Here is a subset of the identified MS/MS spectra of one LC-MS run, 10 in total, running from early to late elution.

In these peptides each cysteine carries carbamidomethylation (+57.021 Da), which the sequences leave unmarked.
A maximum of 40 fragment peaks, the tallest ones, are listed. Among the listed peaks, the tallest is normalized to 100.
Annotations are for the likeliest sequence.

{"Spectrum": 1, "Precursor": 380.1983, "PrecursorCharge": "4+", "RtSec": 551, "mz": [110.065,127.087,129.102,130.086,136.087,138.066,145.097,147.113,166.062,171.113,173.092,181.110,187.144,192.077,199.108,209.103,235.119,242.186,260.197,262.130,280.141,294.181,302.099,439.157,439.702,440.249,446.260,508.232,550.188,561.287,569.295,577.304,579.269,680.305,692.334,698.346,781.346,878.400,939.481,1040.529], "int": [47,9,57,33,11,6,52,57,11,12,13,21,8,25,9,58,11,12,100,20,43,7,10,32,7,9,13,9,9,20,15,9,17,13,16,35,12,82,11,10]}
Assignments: y1 +K = 147.113 | y2 +L = 260.197 | y4 +AD = 446.260 | y5 +D = 561.287 | y6 +H = 698.346 | y8 +LQ = 939.481 | y9 +T = 1040.529 | y10^2+ +P = 569.295 | b2 +TA = 173.092 | y1-H2O = 129.102 | y1-NH3 = 130.086 | y2-H2O = 242.186 | a2 = 145.097 | int AAH = 280.141 | int DAD = 302.099 | int HDAD = 439.157 | int PTLQ = 440.249 | int PTLQHD = 692.334
Candidate sequences:
  TAAHPTLQHDADLK (99%)
Elemental formula: C65H104N20O22
Monoisotopic mass: 1516.7634 Da
Precursor mass error: +0.5 ppm
Protein's organism: Sordaria macrospora

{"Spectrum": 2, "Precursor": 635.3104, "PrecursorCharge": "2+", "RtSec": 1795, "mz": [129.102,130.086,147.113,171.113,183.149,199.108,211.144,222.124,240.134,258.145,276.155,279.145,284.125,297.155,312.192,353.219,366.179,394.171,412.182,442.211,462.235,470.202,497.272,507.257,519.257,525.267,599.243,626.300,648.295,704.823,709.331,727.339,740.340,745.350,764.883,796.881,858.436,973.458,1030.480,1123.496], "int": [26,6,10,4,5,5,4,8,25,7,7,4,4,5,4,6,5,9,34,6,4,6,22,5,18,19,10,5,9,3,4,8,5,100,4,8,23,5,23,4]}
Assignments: y1 +K = 147.113 | y2 +E = 276.155 | y3 +W = 462.235 | y4 +G = 519.257 | y5 +E = 648.295 | y6 +P = 745.350 | y7 +L = 858.436 | y8 +D = 973.458 | y9 +G = 1030.480 | b2 +(-17.03)-QK = 240.134 | b3 +G = 297.155 | b4 +D = 412.182 | b5 +L = 525.267 | b10 = 1123.496 | y1-H2O = 129.102 | y1-NH3 = 130.086 | y2-H2O = 258.145 | y6-H2O = 727.339 | b2-H2O = 222.124 | b3-H2O = 279.145 | b4-H2O = 394.171 | b5-H2O = 507.257 | a5 = 497.272 | parent-H2O^2+ = 626.300 | int LP-CO = 183.149 | int LP = 211.144 | int PEG = 284.125 | int PEGW = 470.202 | int PEGWE = 599.243
Candidate sequences:
  (-17.03)-QKGDLPEGWEK (99%)
Elemental formula: C57H84N14O19
Monoisotopic mass: 1268.6037 Da
Precursor mass error: +2.0 ppm
Protein's organism: Sordaria macrospora

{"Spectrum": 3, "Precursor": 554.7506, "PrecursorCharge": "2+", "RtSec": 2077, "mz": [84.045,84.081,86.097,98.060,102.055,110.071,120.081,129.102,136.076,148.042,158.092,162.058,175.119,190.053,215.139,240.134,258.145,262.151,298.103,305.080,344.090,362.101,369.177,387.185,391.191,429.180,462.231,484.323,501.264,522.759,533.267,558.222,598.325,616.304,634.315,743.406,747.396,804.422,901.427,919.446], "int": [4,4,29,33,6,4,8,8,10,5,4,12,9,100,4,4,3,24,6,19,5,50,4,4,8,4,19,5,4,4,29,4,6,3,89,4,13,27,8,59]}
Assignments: y1 +R = 175.119 | y2 +S = 262.151 | y3 +E = 391.191 | y4 +A = 462.231 | y5 +A = 533.267 | y6 +T = 634.315 | y7 +L = 747.396 | y8 +G = 804.422 | y9 +D = 919.446 | b1 +(+42.01)-M(+15.99) = 190.053 | b2 +D = 305.080 | b3 +G = 362.101 | y1-NH3 = 158.092 | y6-H2O = 616.304 | y9-H2O = 901.427 | b3-CH4SO = 298.103 | b3-H2O = 344.090 | b5-H2O = 558.222 | a1 = 162.058 | int LT = 215.139 | int DGLT = 387.185 | Imm-E-H2O = 84.045 | Imm-L/I = 86.097 | Imm-E = 102.055
Candidate sequences:
  (+42.01)-M(+15.99)DGLTAAESR (99%)
Elemental formula: C43H73N13O19S
Monoisotopic mass: 1107.4866 Da
Precursor mass error: +0.0 ppm
Protein's organism: Sordaria macrospora

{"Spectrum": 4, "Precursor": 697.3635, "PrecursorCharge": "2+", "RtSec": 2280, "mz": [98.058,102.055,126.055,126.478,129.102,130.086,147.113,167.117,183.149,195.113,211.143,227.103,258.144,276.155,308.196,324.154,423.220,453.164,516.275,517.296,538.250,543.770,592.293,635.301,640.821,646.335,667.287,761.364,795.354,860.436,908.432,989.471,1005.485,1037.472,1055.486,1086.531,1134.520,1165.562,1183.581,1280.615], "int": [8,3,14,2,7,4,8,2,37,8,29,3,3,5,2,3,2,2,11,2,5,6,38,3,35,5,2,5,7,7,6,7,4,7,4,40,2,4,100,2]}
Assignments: y1 +K = 147.113 | y2 +E = 276.155 | y4 +QL = 517.296 | y5 +E = 646.335 | y6 +D = 761.364 | y7 +V = 860.436 | y8 +E = 989.471 | y9 +P = 1086.531 | y9^2+ = 543.770 | y10 +P = 1183.581 | y10^2+ = 592.293 | y11 +P = 1280.615 | y11^2+ = 640.821 | b2 +IP = 211.143 | b3 +P = 308.196 | b9 = 1005.485 | y1-H2O = 129.102 | y1-NH3 = 130.086 | y2-H2O = 258.144 | y10-H2O = 1165.562 | b5-H2O = 516.275 | a2 = 183.149 | int PP-CO = 167.117 | int PP = 195.113 | int PE = 227.103 | int PPE = 324.154 | int PPEV = 423.220 | int PPEVD = 538.250 | int PPPEVD = 635.301 | int PPEVDE = 667.287 | Imm-E = 102.055
Candidate sequences:
  IPPPEVDEQLEK (99%)
Elemental formula: C62H100N14O22
Monoisotopic mass: 1392.7137 Da
Precursor mass error: -0.9 ppm
Protein's organism: Sordaria macrospora

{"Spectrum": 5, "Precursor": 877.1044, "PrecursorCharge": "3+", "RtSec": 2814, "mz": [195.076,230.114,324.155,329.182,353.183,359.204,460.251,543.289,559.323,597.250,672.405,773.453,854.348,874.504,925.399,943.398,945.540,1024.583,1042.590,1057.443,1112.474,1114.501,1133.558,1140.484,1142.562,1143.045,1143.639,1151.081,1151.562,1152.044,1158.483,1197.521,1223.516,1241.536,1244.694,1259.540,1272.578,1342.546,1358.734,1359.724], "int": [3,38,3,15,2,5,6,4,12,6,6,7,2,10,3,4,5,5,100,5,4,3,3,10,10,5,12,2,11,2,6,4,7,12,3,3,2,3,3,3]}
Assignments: y3 +SPR = 359.204 | y4 +T = 460.251 | y5 +V = 559.323 | y6 +I = 672.405 | y7 +T = 773.453 | y8 +T = 874.504 | y9 +A = 945.540 | y10 +P = 1042.590 | y11 +T = 1143.639 | y12 +T = 1244.694 | y13 +N = 1358.734 | y23^2+ = 1151.081 | b2 +TQ = 230.114 | b3 +V = 329.182 | y10-H2O = 1024.583 | y23-NH3^2+ = 1142.562 | int PPE = 324.155 | int PPETGD = 597.250
Candidate sequences:
  TQVPPETGDSSTANTTPATTIVTSPR (99%)
Elemental formula: C109H181N31O44
Monoisotopic mass: 2628.2879 Da
Precursor mass error: +1.3 ppm
Protein's organism: Sordaria macrospora

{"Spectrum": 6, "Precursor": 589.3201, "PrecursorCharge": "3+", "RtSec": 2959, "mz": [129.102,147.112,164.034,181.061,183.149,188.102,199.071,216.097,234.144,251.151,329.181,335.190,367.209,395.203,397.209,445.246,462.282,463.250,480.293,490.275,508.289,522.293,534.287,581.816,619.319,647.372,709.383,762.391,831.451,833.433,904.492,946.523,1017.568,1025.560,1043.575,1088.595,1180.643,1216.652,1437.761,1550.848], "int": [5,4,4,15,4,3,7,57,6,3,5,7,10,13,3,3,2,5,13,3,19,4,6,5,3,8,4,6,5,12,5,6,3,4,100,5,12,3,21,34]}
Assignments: y1 +K = 147.112 | y2 +S = 234.144 | y3 +T = 335.190 | y4 +Q = 463.250 | y5 +A = 534.287 | y6 +L = 647.372 | y7 +D = 762.391 | y8 +A = 833.433 | y9 +L = 946.523 | y10 +P = 1043.575 | y10^2+ = 522.293 | y14 = 1437.761 | y15 +L = 1550.848 | b2 +SQ = 216.097 | b3 +L = 329.181 | y1-H2O = 129.102 | y10-H2O = 1025.560 | y11-H2O^2+ = 581.816 | y16-NH3^2+ = 831.451 | b2-NH3 = 199.071 | a2 = 188.102 | int LH = 251.151 | int GSLH = 395.203 | int PLAD = 397.209
Candidate sequences:
  SQLGSLHPLADLAQTSK (99%)
Elemental formula: C76H128N22O26
Monoisotopic mass: 1764.9370 Da
Precursor mass error: +0.8 ppm
Protein's organism: Sordaria macrospora

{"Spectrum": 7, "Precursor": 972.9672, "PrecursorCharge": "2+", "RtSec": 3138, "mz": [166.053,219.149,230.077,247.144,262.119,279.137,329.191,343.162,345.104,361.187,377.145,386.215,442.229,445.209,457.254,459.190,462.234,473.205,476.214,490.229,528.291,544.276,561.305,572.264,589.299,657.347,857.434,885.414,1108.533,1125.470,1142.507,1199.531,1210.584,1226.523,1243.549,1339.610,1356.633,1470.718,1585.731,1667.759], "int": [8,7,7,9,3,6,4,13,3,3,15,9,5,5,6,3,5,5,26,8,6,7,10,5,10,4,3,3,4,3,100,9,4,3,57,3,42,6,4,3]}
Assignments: y3 +PGR = 329.191 | y4 +G = 386.215 | y5 +A = 457.254 | y6 +A = 528.291 | y9 +NNE = 885.414 | y11 +PC = 1142.507 | y12 +T = 1243.549 | y13 +I = 1356.633 | b2 +VF = 247.144 | b3 +N = 361.187 | b4 +D = 476.214 | b5 +I = 589.299 | y11-NH3 = 1125.470 | y12-NH3 = 1226.523 | y13-NH3 = 1339.610 | b4-NH3 = 459.190 | a2 = 219.149 | a5 = 561.305 | int ND = 230.077 | int FN = 262.119 | int NDI = 343.162 | int FND = 377.145 | int FNDI = 490.229
Candidate sequences:
  VFNDIITPCNNEAAGPGR (99%)
Elemental formula: C82H129N25O28S
Monoisotopic mass: 1943.9160 Da
Precursor mass error: +2.0 ppm
Protein's organism: Sordaria macrospora

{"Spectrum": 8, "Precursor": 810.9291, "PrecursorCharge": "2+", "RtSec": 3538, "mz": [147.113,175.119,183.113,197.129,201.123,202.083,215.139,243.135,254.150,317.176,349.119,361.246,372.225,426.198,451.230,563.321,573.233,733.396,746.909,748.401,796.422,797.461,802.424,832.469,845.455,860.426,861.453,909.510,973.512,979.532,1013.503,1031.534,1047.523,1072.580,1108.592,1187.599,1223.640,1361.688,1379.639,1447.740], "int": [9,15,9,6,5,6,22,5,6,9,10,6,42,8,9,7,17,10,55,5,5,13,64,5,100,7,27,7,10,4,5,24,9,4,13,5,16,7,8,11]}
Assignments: y1 +R = 175.119 | y6 = 733.396 | y7 +V = 832.469 | y8 +F = 979.532 | b2 +EL = 243.135 | y11-NH3 = 1361.688 | a2 = 215.139 | parent-NH3^2+ = 802.424
Candidate sequences:
  ELRDQFVTISWAR (90%)
Elemental formula: C73H113N21O21
Monoisotopic mass: 1619.8420 Da
Precursor mass error: +1.0 ppm
Protein's organism: Sordaria macrospora
Likely interfering peptide: EISNM(+15.99)WPGQAMTLK, charge 2, m/z 811.39; its peaks: y1 = 147.113 | y3 = 361.246 | y5 = 563.321 | y7 = 748.401 | y8 = 845.455 | y9 = 1031.534 | y12 = 1379.639

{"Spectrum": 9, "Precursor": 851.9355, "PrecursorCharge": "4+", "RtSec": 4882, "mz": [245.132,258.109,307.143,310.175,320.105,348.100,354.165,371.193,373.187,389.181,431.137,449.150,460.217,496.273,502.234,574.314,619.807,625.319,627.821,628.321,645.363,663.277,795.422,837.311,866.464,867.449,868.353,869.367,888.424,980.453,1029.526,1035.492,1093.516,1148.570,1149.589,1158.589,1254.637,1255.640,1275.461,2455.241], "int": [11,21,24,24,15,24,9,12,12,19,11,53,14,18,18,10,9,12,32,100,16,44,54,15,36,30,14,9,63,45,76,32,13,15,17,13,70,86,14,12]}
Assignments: y2 +CK = 307.143 | y6 = 663.277 | y8 +PK = 888.424 | y9 +F = 1035.492 | y10 +L = 1148.570 | y22 = 2455.241 | b2 +MI = 245.132 | b3 +Q = 373.187 | b4 +E = 502.234 | int IQE = 371.193
Candidate sequences:
  MIQELATYSIDTHSIVVNQLLFPKPGSDCK (90%)
Elemental formula: C151H242N38O47S2
Monoisotopic mass: 3403.7156 Da
Precursor mass error: -0.8 ppm
Protein's organism: Sordaria macrospora

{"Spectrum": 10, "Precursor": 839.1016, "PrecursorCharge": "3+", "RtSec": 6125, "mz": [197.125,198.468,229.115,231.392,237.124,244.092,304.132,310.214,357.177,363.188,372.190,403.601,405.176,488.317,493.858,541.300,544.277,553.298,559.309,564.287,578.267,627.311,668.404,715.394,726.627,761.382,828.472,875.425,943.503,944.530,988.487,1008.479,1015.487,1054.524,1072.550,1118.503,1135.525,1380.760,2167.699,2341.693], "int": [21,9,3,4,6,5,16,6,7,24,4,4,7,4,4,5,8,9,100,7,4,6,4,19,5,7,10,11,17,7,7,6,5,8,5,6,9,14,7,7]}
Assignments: y3 +SEK = 363.188 | y5 +PV = 559.309 | y7 +GV = 715.394 | y8 +L = 828.472 | y9 +D = 943.503 | y13 = 1380.760 | b3 +GVM(+15.99) = 304.132 | b5 +FI = 564.287 | b11 = 1135.525 | y5-H2O = 541.300 | y10-NH3 = 1054.524 | int QD = 244.092 | int LPV = 310.214 | int LQD = 357.177 | int PVLQD = 553.298
Candidate sequences:
  GVM(+15.99)FICGGPSLPVLQDLGVPVSEK (90%)
Elemental formula: C112H183N27O34S2
Monoisotopic mass: 2514.2862 Da
Precursor mass error: -1.3 ppm
Protein's organism: Sordaria macrospora

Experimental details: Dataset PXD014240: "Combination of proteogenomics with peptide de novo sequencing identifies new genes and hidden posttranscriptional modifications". In terms of species, the sample is from Sordaria macrospora. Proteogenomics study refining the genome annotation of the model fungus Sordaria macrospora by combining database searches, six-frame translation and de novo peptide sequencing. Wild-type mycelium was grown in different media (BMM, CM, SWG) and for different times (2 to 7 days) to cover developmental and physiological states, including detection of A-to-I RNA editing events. Conditions of this sample: strain: R19027 (wild type); genotype: wild type; genome: PRJNA391581; material: mycelium; time: 7 days; medium: BMM liquid medium; method: trypsin digestion, pH 8. Protease: trypsin.